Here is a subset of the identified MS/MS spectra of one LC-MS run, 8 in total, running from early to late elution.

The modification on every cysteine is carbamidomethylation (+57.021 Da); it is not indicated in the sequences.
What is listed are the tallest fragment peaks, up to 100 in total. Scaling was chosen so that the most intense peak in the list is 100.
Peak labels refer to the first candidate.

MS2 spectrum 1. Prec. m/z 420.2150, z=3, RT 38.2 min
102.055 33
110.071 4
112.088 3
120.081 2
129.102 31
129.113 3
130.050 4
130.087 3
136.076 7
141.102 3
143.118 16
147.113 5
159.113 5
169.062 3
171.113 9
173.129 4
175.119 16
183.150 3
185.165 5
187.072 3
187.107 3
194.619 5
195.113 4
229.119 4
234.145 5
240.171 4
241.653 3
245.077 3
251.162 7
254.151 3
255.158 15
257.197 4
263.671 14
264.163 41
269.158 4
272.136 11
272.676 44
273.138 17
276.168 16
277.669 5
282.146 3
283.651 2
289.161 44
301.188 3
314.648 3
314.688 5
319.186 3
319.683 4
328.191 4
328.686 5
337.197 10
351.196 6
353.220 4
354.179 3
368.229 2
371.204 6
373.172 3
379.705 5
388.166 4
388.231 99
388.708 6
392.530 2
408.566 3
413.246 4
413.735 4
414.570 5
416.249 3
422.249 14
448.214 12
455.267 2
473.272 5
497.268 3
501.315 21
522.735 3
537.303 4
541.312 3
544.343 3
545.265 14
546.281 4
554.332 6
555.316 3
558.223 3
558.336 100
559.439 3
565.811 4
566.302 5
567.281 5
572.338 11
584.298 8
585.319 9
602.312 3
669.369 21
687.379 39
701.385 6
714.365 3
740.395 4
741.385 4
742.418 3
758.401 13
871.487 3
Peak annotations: 175.119 y1, 276.168 y2, 448.214 y4, 545.265 y5, 273.138 y5++, 585.319 b5, 714.365 b6, 102.055 immonium E, 112.088 immonium R-NH3, 129.113 immonium R
Interpretation: KVEIDEPGDTR
Confidence: strong
Chemical formula: C52H87N15O21 | Calculated mass: 1257.6201 Da | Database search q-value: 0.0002
Further peaks fit a co-eluting peptide: KKESVEGLVNR (3+, m/z 420.24): 257.197 b2, 289.161 y2, 388.231 y3, 473.272 b4, 501.315 y4, 558.336 y5, 572.338 b5, 687.379 y6, 701.385 b6, 758.401 b7, 871.487 b8

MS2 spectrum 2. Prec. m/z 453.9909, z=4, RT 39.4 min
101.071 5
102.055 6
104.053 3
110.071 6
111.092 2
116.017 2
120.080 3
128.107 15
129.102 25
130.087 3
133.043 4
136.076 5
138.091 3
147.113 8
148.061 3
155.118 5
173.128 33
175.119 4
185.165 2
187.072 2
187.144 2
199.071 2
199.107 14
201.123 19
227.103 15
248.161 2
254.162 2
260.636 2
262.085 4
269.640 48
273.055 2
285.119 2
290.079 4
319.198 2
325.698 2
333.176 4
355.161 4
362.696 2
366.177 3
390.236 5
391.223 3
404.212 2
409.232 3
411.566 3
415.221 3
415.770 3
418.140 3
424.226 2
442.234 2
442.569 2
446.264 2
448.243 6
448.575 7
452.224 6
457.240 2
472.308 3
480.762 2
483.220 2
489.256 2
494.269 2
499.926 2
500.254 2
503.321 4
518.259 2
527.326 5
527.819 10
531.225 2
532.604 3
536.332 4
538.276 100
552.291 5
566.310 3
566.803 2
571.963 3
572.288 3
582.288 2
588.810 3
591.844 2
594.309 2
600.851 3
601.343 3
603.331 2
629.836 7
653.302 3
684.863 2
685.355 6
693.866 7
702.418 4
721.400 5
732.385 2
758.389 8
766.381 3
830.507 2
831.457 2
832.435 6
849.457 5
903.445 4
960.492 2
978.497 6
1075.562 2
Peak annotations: 148.061 y1, 285.119 y2, 538.276 y4, 269.640 y4++, 653.302 y5, 766.381 y6, 903.445 y7, 452.224 y7++, 629.836 y11++, 693.866 y12++, 758.389 y13++, 571.963 y15+++, 201.123 b2, 260.636 y4-H2O++, 684.863 y12-H2O++, 685.355 y12-NH3++, 173.128 a2, 199.107 int(TP), 227.103 int(PE), 254.162 int(PR), 355.161 int(PEQ), 366.177 int(HID), 391.223 int(PRH), 483.220 int(PEQGA), 494.269 int(KHID), 582.288 int(PEQGAV), 101.071 immonium Q, 102.055 immonium E, 110.071 immonium H
Interpretation: VTPEQGAVKHIDPRHE
Confidence: very strong
Chemical formula: C78H125N25O25 | Calculated mass: 1811.9278 Da | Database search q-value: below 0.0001
Further peaks fit a co-eluting peptide: CEQIKAQIAATK (3+, m/z 454.25): 147.113 y1, 248.161 y2, 290.079 b2, 319.198 y3, 390.236 y4, 418.140 b3, 503.321 y5, 531.225 b4, 702.418 y7, 830.507 y8

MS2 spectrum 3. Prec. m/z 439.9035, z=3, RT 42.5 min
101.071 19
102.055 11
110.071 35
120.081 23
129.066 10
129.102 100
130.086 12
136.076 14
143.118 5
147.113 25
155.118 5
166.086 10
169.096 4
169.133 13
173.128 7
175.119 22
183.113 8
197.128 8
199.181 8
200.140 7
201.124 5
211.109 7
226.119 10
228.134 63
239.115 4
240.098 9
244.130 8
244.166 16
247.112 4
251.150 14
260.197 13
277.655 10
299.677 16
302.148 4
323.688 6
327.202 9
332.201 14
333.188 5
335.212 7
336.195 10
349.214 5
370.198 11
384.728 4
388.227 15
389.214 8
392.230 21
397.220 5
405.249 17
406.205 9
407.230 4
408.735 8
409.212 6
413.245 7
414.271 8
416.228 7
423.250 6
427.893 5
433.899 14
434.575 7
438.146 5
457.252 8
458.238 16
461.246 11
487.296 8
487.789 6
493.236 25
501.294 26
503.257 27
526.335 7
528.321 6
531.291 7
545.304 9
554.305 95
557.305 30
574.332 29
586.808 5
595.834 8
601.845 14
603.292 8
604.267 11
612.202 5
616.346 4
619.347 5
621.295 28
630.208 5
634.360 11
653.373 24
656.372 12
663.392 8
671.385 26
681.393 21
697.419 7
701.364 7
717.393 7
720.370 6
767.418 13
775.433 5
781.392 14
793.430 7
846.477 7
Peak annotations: 175.119 y1, 406.205 y4, 493.236 y5, 621.295 y6, 720.370 y7, 409.212 y8++, 251.150 b2, 501.294 b4, 299.677 b5++, 697.419 b6, 349.214 b6++, 413.245 b7++, 603.292 y6-H2O, 604.267 y6-NH3, 302.148 y6-H2O++, 370.198 b3-H2O, 433.899 p-H2O+++, 101.071 immonium Q, 110.071 immonium H
Interpretation: HIHLPVQSGSSR
Confidence: very strong
Chemical formula: C56H92N20O17 | Calculated mass: 1316.6949 Da | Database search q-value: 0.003
Further peaks fit a co-eluting peptide: INVPANPR (2+, m/z 440.75): 228.134 b2, 327.202 b3, 457.252 y4, 554.305 y5, 653.373 y6, 767.418 y7

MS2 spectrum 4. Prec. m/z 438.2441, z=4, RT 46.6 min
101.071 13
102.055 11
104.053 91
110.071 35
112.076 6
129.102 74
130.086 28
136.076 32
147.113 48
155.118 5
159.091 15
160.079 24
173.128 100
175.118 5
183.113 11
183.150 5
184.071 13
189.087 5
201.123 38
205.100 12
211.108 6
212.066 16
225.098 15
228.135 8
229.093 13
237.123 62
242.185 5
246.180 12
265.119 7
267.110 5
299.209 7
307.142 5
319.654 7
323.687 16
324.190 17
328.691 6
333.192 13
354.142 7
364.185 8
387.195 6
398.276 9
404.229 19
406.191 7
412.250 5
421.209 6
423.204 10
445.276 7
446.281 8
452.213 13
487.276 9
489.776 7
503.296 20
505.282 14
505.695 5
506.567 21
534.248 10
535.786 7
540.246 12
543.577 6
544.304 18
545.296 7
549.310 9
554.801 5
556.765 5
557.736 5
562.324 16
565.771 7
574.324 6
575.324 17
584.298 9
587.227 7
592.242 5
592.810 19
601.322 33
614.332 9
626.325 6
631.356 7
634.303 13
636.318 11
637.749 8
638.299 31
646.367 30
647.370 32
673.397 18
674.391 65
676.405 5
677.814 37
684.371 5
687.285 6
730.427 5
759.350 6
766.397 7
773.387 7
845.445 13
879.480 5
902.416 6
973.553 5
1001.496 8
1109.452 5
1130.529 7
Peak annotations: 147.113 y1, 307.142 y2, 638.299 y5, 319.654 y5++, 766.397 y6, 879.480 y7, 489.776 y8++, 626.325 y11++, 299.209 b3, 398.276 b4, 129.102 y1-H2O, 130.086 y1-NH3, 545.296 y9-H2O++, 102.055 immonium E, 136.076 immonium Y
Interpretation: KVAVTGSEVLKPAYCK
Confidence: strong
Chemical formula: C78H132N20O23S | Calculated mass: 1748.9495 Da | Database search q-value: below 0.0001
Further peaks fit a co-eluting peptide: LNNKDVQVAWK (3+, m/z 438.91): 228.135 b2, 333.192 y2, 404.229 y3, 503.296 y4, 631.356 y5, 684.371 b6, 730.427 y6, 973.553 y8

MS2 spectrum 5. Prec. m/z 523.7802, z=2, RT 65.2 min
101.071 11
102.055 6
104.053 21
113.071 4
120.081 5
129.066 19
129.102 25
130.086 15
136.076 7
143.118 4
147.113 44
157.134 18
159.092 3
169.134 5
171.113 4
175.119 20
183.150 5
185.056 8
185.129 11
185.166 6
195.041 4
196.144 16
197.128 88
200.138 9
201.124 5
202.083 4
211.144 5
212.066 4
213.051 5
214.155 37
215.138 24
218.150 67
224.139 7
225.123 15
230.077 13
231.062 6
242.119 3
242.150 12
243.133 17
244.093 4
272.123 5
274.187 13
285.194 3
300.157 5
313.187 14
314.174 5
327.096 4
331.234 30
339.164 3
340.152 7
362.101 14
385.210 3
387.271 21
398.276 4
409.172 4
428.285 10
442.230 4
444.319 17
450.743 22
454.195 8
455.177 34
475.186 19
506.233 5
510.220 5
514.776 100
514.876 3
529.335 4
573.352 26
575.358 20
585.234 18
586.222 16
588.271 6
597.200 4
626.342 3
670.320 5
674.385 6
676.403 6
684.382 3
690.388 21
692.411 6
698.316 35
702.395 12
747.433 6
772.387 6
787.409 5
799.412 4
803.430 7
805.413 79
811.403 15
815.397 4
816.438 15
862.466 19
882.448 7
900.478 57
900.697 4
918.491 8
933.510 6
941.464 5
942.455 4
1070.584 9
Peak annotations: 147.113 y1, 218.150 y2, 331.234 y3, 444.319 y4, 575.358 y5, 690.388 y6, 805.413 y7, 918.491 y8, 242.150 b2, 129.102 y1-H2O, 130.086 y1-NH3, 200.138 y2-H2O, 201.124 y2-NH3, 787.409 y7-H2O, 900.478 y8-H2O, 450.743 y8-H2O++, 224.139 b2-H2O, 225.123 b2-NH3, 339.164 b3-H2O, 340.152 b3-NH3, 454.195 b4-H2O, 455.177 b4-NH3, 585.234 b5-H2O, 586.222 b5-NH3, 698.316 b6-H2O, 811.403 b7-H2O, 101.071 a1, 214.155 a2, 514.776 p-H2O++, 231.062 int(DD), 362.101 int(DDM), 475.186 int(IDDM), 104.053 immonium M
Interpretation: QIDDMLIAK
Confidence: very strong
Chemical formula: C45H79N11O15S | Calculated mass: 1045.5478 Da | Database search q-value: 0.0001
Further peaks fit a co-eluting peptide: LADAFTPLAK (2+, m/z 523.80): 185.129 b2, 300.157 b3, 428.285 y4, 529.335 y5, 676.403 y6, 862.466 y8, 933.510 y9

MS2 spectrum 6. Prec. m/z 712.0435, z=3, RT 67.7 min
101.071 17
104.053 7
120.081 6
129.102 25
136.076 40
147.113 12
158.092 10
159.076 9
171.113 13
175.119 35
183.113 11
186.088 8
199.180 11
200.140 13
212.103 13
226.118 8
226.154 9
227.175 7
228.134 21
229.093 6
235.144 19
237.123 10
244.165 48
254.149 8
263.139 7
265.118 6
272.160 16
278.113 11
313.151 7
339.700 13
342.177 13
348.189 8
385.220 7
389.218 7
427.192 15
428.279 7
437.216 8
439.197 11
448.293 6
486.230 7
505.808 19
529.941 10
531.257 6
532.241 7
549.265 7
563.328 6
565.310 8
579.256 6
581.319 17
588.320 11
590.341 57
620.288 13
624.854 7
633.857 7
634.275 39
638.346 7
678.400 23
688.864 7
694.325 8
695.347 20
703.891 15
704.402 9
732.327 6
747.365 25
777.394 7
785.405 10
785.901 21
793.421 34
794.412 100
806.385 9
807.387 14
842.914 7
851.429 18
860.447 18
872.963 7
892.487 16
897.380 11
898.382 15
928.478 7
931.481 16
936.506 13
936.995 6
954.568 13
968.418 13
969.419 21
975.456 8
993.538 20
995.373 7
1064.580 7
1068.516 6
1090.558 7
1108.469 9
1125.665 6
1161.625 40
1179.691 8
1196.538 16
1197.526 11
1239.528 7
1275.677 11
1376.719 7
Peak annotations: 147.113 y1, 348.189 y4, 634.275 y7, 747.365 y8, 860.447 y9, 931.481 y10, 936.506 y18++, 263.139 b2, 1090.558 b9, 129.102 y1-H2O, 235.144 a2, 101.071 immonium Q, 136.076 immonium Y
Interpretation: VYQTNEIKNIALLGNDGSGK
Confidence: strong
Chemical formula: C92H152N26O32 | Calculated mass: 2133.1066 Da | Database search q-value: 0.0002

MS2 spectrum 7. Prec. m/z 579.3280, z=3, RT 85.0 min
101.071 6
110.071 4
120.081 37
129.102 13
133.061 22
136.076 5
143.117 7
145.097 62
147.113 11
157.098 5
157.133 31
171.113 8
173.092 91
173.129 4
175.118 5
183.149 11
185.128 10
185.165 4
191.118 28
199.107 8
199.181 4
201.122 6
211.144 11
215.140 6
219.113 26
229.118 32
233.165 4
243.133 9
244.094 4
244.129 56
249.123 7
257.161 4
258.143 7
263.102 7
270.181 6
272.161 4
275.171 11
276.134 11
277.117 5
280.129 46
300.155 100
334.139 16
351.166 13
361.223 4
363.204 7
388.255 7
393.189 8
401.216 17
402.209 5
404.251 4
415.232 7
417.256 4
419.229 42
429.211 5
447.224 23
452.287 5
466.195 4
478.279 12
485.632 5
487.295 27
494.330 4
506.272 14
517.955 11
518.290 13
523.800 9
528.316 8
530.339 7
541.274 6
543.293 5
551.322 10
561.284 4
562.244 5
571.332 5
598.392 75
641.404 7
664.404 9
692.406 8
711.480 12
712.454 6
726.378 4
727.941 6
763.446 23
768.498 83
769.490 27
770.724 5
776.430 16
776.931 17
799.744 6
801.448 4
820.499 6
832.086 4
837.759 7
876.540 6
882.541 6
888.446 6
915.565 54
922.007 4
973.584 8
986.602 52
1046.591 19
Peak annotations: 147.113 y1, 404.251 y4, 551.322 y5, 664.404 y6, 820.499 y8, 1046.591 y10, 523.800 y10++, 776.430 y15++, 517.955 y15+++, 185.128 b2, 129.102 y1-H2O, 571.332 y11-H2O++, 157.133 a2, 110.071 immonium H, 120.081 immonium F, 518.290 y15+++ 13C, 776.931 y15++ 13C
Interpretation: ALPASHLPEGVIFGSLK
Confidence: strong
Chemical formula: C81H130N20O22 | Calculated mass: 1734.9669 Da | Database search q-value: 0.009
Further peaks fit a co-eluting peptide: TAAFGLPLIQK (2+, m/z 579.85): 173.092 b2, 244.129 b3, 275.171 y2, 388.255 y3, 598.392 y5, 711.480 y6, 768.498 y7, 915.565 y8, 986.602 y9

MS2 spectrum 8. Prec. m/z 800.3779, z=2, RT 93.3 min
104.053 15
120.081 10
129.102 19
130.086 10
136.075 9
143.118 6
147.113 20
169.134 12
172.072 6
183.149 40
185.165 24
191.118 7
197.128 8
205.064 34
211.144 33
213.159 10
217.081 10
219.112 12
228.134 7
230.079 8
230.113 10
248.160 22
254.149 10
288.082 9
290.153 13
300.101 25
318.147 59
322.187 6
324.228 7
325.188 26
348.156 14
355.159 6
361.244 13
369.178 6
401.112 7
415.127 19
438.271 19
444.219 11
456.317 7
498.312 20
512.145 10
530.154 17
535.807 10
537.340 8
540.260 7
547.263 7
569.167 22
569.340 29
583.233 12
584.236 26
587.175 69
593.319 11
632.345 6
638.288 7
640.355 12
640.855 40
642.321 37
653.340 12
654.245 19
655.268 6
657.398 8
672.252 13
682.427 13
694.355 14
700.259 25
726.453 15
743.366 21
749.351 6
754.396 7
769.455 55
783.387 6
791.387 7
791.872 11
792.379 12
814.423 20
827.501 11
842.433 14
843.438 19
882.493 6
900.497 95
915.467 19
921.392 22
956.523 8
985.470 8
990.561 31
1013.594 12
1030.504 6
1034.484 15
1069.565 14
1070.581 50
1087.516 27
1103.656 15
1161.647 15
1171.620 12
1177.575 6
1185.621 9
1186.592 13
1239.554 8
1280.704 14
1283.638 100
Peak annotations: 147.113 y1, 248.160 y2, 361.244 y3, 569.340 y5, 682.427 y6, 769.455 y7, 900.497 y8, 535.807 y10++, 1185.621 y11, 593.319 y11++, 300.101 b3, 415.127 b4, 530.154 b5, 587.175 b6, 700.259 b7, 129.102 y1-H2O, 130.086 y1-NH3, 882.493 y8-H2O, 1283.638 y12-NH3, 642.321 y12-NH3++, 512.145 b5-H2O, 569.167 b6-H2O, 791.872 p-NH3++, 288.082 int(DDG), 322.187 int(IAH), 104.053 immonium M, 792.379 p-NH3++ 13C
Interpretation: [Gln->pyro-Glu]-QGMDDGIMSIAHLTK
Confidence: very strong
Chemical formula: C67H110N18O23S2 | Calculated mass: 1598.7433 Da | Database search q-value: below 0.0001

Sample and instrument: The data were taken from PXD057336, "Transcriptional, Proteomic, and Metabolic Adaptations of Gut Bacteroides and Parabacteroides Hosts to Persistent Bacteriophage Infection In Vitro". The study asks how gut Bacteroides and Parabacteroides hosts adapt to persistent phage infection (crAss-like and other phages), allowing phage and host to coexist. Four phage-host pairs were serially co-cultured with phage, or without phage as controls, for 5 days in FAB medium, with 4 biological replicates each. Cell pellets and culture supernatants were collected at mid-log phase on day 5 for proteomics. Pellets and lyophilized supernatants were lysed in SDS/TEAB, reduced with DTT, alkylated with IAA and trypsin-digested on S-Trap columns. 1D nanoLC-MS/MS ran on a 75 cm C18 column with a 140 min gradient on an Orbitrap Exploris 480, top-15 DDA. Proteins were digested with trypsin. Fragmentation: HCD; instrument: Orbitrap Exploris 480.